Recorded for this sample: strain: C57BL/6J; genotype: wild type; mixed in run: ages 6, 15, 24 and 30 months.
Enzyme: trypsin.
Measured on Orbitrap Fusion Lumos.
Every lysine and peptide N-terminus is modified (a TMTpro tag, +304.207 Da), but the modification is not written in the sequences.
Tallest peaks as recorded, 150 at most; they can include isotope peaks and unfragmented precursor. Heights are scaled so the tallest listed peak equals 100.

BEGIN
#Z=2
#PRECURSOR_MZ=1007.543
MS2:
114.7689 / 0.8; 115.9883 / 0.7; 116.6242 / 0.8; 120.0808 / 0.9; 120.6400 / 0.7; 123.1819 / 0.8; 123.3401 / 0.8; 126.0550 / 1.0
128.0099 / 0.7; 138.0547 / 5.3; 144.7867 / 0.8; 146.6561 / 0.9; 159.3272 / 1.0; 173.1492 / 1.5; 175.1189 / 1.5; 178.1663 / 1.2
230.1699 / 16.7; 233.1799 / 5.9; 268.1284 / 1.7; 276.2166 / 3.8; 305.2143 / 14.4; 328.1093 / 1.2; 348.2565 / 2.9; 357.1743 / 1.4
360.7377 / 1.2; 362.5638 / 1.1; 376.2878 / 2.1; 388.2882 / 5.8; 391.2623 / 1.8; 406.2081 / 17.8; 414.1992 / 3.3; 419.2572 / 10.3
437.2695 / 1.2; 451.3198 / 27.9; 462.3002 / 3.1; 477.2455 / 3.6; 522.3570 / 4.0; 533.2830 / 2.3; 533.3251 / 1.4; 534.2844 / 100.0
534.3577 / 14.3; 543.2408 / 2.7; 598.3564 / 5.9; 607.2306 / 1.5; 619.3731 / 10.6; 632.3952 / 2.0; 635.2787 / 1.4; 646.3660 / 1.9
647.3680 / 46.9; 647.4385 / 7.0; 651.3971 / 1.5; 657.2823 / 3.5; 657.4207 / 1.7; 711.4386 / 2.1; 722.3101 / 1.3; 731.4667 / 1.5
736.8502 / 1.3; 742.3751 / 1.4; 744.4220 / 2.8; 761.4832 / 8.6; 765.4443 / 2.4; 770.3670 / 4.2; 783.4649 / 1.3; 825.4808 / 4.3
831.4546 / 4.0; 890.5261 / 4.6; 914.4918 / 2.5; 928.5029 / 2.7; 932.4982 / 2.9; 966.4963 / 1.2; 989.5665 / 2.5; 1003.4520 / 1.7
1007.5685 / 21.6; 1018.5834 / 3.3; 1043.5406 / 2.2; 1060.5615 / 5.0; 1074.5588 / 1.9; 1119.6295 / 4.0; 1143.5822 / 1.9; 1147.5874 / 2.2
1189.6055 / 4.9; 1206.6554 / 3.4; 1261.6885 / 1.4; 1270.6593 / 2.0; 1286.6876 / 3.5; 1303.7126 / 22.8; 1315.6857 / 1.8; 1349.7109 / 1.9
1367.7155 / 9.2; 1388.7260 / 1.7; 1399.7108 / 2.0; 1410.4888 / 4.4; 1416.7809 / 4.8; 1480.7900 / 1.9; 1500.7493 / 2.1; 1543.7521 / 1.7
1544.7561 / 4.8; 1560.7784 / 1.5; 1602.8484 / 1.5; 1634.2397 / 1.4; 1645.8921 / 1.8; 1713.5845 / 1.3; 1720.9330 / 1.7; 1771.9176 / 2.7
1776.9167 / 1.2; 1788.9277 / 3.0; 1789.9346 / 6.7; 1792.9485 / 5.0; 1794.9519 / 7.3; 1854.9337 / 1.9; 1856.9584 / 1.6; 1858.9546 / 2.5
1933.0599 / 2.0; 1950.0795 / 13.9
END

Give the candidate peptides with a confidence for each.
NDIPSTQENLM(ox)K
Estimated probability: 0.99
Other candidates: none in contention

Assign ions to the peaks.
305.2143 -> cleaved tag, 357.1743 -> int(ENL), 391.2623 -> a1, 414.1992 -> int(PSTQ), 419.2572 -> b1, 451.3198 -> y1, 533.2830 -> y6-NH3(2+), 534.2844 -> b2, 534.3577 -> y2-CH4SO, 543.2408 -> int(PSTQE), 598.3564 -> y2, 619.3731 -> a3, 647.3680 -> b3, 647.4385 -> y3-CH4SO, 657.2823 -> int(PSTQEN), 711.4386 -> y3, 744.4220 -> b4, 761.4832 -> y4-CH4SO, 825.4808 -> y4, 831.4546 -> b5, 890.5261 -> y5-CH4SO, 914.4918 -> b6-H2O, 932.4982 -> b6, 1018.5834 -> y6-CH4SO, 1043.5406 -> b7-NH3, 1060.5615 -> b7, 1119.6295 -> y7-CH4SO, 1189.6055 -> b8, 1270.6593 -> y8, 1303.7126 -> y9-CH4SO, 1349.7109 -> y9-H2O, 1367.7155 -> y9, 1399.7108 -> b10-NH3, 1480.7900 -> y10

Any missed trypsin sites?
No site was missed.